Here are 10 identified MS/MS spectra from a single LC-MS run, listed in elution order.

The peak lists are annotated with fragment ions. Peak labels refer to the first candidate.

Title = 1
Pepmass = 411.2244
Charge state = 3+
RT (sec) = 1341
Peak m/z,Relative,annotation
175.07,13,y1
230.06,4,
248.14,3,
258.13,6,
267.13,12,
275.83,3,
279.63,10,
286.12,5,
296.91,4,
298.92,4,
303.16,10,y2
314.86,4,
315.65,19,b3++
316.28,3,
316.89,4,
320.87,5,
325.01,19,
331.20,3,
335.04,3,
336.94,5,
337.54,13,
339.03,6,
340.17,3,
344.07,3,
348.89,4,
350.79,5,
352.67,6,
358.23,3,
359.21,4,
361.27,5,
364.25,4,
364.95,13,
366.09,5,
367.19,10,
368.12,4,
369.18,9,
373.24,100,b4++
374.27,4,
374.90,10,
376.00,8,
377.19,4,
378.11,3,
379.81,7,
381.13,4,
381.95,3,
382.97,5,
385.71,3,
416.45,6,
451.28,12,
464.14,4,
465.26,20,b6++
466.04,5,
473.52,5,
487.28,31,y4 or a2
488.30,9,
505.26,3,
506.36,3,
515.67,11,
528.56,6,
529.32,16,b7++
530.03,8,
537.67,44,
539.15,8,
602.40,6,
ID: (tmt)-ERDDALQR, 99%
Mods: a TMT 6/10/11-plex tag on the N-terminus | Theoretical neutral mass: 1230.6520 Da | Matched intensity: 36% | Bonds covered: 4 of 7 | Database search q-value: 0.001

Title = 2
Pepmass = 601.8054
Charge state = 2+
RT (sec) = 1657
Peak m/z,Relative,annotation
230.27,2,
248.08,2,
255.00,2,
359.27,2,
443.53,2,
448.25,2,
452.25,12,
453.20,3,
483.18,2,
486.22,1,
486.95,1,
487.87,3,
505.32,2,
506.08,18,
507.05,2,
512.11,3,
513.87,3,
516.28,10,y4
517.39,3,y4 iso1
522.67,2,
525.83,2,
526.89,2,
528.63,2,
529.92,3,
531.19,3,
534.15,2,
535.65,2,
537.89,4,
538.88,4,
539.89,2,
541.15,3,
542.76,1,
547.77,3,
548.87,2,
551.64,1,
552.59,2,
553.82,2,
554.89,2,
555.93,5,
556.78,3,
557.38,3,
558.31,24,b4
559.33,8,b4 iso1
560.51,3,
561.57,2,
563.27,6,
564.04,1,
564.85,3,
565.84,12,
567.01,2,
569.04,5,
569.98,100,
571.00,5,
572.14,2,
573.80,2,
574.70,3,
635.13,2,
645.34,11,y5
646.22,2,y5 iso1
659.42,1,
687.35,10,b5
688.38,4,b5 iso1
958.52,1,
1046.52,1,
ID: (tmt)-AAADEPM(ox)PR, 90%
Mods: a TMT 6/10/11-plex tag on the N-terminus and oxidation on M7 | Theoretical neutral mass: 1201.5964 Da | Matched intensity: 21% | Bonds covered: 2 of 8 | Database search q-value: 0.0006

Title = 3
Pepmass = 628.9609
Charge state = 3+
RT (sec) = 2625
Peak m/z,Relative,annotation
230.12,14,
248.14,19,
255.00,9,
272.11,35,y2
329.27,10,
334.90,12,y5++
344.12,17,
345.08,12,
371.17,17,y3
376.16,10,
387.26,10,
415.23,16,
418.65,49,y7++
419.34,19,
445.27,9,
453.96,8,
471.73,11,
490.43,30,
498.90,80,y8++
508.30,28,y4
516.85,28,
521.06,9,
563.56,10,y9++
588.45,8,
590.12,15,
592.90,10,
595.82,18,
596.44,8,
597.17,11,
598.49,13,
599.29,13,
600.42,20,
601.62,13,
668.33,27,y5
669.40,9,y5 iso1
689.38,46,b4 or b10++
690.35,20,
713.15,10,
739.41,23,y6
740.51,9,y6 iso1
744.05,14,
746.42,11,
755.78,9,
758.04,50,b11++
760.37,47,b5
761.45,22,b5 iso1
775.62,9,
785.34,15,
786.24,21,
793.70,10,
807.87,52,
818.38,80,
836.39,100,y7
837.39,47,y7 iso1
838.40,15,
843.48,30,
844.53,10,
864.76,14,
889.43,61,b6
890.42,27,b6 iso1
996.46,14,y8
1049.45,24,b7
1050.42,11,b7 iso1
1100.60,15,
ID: (tmt)-DWSAAEC(cam)PAC(cam)HVPR, 99%
Mods: a TMT 6/10/11-plex tag on the N-terminus, carbamidomethylation on C7 and carbamidomethylation on C10 | Theoretical neutral mass: 1883.8610 Da | Matched intensity: 52% | Bonds covered: 8 of 13 | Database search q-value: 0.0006

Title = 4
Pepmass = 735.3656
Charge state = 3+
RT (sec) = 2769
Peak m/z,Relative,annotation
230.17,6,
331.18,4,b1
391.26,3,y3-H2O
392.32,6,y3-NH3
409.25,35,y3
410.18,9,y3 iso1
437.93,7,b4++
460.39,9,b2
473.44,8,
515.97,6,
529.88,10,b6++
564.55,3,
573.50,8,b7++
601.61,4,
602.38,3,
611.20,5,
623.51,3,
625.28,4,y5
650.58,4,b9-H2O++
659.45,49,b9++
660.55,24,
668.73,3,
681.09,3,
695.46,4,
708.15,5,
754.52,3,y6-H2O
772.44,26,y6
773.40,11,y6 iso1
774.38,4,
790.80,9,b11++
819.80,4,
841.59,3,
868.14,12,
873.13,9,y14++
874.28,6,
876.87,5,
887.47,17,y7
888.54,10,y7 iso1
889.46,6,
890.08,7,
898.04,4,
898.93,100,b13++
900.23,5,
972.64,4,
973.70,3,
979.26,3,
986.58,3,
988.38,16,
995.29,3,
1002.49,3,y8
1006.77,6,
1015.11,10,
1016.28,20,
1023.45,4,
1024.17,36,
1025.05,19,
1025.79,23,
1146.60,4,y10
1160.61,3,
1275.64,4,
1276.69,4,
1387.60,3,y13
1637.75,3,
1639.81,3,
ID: (tmt)-TEK(tmt)GPSSGDDFTDFSR, 99%
Mods: a TMT 6/10/11-plex tag on the N-terminus and a TMT 6/10/11-plex tag on K3 | Theoretical neutral mass: 2203.0799 Da | Matched intensity: 53% | Bonds covered: 11 of 15 | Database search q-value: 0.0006

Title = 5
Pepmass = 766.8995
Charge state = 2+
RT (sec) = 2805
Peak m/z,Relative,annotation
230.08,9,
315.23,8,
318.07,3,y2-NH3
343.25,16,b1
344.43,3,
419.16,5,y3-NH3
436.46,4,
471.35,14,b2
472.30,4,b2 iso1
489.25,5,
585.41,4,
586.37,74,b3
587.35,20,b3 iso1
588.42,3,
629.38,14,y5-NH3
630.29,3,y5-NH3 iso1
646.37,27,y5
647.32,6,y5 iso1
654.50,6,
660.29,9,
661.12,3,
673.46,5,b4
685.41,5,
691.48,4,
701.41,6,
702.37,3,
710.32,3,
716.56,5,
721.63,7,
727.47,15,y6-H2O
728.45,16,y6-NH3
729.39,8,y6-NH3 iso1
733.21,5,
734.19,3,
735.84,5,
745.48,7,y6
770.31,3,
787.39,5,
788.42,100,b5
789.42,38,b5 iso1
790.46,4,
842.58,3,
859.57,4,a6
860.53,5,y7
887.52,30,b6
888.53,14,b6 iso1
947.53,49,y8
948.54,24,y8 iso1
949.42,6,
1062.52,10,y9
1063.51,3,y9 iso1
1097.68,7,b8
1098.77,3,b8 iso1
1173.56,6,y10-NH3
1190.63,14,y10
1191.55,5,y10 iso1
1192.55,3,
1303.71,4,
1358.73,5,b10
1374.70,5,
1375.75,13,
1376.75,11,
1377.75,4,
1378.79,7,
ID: (tmt)-IQDSDVPLTC(cam)R, 99%
Mods: a TMT 6/10/11-plex tag on the N-terminus and carbamidomethylation on C10 | Theoretical neutral mass: 1531.7867 Da | Matched intensity: 77% | Bonds covered: 8 of 10 | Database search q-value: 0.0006

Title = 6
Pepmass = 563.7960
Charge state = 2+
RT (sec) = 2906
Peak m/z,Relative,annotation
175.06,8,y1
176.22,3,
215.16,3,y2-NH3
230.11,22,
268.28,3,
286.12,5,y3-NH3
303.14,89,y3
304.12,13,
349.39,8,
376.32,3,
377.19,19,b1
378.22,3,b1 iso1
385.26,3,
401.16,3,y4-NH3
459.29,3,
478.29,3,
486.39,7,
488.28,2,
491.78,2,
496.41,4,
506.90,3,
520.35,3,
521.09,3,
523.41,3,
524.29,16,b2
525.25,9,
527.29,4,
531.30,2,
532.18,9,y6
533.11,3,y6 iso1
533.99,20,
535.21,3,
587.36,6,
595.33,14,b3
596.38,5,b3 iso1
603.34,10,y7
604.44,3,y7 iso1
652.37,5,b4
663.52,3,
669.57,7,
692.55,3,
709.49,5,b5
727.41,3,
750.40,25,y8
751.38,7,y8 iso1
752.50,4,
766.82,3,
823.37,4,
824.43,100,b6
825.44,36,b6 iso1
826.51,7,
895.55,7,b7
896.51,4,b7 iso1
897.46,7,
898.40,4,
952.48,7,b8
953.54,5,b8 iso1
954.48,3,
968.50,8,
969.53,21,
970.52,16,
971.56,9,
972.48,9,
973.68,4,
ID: (tmt)-FFAGGDAGR, 99%
Mods: a TMT 6/10/11-plex tag on the N-terminus | Theoretical neutral mass: 1125.5770 Da | Matched intensity: 62% | Bonds covered: 8 of 8 | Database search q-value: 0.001

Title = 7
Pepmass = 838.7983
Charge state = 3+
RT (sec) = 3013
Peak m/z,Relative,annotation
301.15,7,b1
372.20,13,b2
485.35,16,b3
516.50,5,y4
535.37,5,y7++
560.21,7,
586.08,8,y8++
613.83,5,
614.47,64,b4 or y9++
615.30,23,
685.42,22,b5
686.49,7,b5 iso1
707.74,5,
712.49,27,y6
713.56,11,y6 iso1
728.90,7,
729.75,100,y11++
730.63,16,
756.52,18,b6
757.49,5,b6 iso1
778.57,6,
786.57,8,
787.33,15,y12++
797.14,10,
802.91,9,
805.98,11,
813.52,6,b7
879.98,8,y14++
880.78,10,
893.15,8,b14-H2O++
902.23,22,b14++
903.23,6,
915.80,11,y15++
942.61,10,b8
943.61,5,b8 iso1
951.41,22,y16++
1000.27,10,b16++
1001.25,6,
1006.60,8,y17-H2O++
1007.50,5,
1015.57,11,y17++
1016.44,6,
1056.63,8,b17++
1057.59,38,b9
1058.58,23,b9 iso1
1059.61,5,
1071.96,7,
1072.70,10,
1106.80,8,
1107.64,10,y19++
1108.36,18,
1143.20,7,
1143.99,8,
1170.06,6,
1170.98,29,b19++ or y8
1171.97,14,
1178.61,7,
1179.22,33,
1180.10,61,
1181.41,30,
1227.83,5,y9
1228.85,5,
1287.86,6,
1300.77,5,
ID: (tmt)-AALEAAGEDTEGTK(tmt)PVLVER, 99%
Mods: a TMT 6/10/11-plex tag on the N-terminus and a TMT 6/10/11-plex tag on K14 | Theoretical neutral mass: 2513.3743 Da | Matched intensity: 60% | Bonds covered: 15 of 19 | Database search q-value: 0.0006

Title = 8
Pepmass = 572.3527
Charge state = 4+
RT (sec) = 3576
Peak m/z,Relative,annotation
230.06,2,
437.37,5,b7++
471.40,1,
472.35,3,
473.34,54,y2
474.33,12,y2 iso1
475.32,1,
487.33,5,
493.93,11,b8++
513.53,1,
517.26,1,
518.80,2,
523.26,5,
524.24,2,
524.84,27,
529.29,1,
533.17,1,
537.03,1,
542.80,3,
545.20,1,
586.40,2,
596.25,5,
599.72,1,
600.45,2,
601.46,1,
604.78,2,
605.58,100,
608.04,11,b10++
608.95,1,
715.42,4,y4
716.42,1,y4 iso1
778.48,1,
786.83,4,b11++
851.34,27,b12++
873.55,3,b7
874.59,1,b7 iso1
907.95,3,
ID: (tmt)-IVDSTGALDLK(tmt)EIPK(tmt), 90%
Mods: a TMT 6/10/11-plex tag on the N-terminus, a TMT 6/10/11-plex tag on K11 and a TMT 6/10/11-plex tag on K15 | Theoretical neutral mass: 2285.3815 Da | Matched intensity: 43% | Bonds covered: 6 of 14 | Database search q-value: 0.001

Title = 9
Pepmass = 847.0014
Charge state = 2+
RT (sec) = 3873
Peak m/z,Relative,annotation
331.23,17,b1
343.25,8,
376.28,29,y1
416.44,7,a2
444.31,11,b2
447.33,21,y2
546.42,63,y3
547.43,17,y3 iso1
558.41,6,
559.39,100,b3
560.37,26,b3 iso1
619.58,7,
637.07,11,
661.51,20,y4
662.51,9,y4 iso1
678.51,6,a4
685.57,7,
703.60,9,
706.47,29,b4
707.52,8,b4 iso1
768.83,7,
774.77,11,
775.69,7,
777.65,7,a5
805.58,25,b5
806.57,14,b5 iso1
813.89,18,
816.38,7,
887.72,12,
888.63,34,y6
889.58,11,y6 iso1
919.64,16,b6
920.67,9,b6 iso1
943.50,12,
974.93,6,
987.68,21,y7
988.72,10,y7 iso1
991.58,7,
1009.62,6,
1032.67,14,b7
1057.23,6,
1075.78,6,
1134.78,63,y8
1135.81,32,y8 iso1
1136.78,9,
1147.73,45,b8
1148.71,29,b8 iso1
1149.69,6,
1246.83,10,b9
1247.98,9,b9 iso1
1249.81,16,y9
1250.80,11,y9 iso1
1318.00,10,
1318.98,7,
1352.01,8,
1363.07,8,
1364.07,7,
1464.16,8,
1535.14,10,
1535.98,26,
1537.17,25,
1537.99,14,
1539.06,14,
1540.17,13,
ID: (tmt)-TIDFVNLDVAK(tmt), 99%
Mods: a TMT 6/10/11-plex tag on the N-terminus and a TMT 6/10/11-plex tag on K11 | Theoretical neutral mass: 1691.9864 Da | Matched intensity: 70% | Bonds covered: 10 of 10 | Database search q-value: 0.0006

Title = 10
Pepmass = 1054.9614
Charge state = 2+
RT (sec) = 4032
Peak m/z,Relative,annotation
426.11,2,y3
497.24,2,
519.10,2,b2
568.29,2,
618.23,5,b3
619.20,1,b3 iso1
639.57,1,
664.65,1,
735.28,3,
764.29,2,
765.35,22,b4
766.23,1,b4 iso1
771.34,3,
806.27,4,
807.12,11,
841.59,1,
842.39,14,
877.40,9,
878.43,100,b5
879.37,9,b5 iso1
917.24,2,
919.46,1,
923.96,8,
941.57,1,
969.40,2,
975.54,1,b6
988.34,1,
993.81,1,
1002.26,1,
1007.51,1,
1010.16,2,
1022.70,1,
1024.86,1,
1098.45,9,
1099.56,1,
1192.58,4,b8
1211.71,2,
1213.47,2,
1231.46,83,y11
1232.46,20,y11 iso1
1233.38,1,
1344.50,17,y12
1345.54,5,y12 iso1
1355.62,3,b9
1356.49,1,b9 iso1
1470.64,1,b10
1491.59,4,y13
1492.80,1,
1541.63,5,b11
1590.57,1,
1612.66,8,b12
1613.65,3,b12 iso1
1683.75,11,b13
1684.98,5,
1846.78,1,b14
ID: (tmt)-C(cam)EVFLPGC(cam)YDAAAYED, 99%
Mods: a TMT 6/10/11-plex tag on the N-terminus, carbamidomethylation on C1 and carbamidomethylation on C8 | Theoretical neutral mass: 2107.9070 Da | Matched intensity: 76% | Bonds covered: 12 of 15 | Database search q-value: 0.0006

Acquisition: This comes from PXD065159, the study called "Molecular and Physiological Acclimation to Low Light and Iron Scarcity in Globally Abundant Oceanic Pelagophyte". The sample analysed here came from Pelagomonas calceolata. Sample details: strain: CCMP1756; material: cells; medium: Aquil synthetic seawater; mixed conditions: iron replete, deplete and resupply at high and low light, day and night, plus pooled reference; fraction: 4. The protease here was trypsin. Spectra were recorded on LTQ Orbitrap Velos using CID fragmentation. MS2 resolution: low (0.5 m/z tolerance).